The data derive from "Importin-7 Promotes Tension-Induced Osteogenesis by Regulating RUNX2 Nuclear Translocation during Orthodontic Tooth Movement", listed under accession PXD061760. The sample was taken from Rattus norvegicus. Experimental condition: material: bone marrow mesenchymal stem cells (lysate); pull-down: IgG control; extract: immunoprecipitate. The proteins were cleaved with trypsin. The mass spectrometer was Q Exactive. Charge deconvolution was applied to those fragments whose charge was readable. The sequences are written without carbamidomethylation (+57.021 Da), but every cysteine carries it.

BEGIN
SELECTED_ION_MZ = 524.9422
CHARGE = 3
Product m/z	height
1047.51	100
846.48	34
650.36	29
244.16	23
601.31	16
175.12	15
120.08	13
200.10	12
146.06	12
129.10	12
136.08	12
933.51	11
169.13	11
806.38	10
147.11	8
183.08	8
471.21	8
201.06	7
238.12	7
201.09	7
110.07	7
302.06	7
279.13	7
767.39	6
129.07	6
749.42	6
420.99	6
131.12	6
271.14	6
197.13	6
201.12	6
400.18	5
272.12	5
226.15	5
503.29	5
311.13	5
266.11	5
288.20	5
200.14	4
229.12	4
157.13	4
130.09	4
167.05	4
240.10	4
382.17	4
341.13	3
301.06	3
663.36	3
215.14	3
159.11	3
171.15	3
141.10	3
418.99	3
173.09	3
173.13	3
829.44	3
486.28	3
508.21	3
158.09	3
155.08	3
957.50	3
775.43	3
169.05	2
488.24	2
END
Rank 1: AQAEAQQPVFNTLR, 0.99
Modifications: none
Elemental formula: C68H109N21O22
Calculated mass: 1571.8056 Da
Matched intensity: 32%
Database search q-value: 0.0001
Precursor neutral mass: 1571.805 Da
Peak annotations: 846.48 y(7); 650.36 y(5); 175.12 y(1); 120.08 imm(F); 200.10 b(2); 806.38 b(8)-H2O; 183.08 b(2)-NH3; 471.21 b(5); 749.42 y(6); 271.14 b(3); 400.18 b(4); 272.12 int AEA; 503.29 y(4); 288.20 y(2); 382.17 b(4)-H2O; 829.44 y(7)-NH3; 486.28 y(4)-NH3; 158.09 y(1)-NH3; 957.50 y(8)-NH3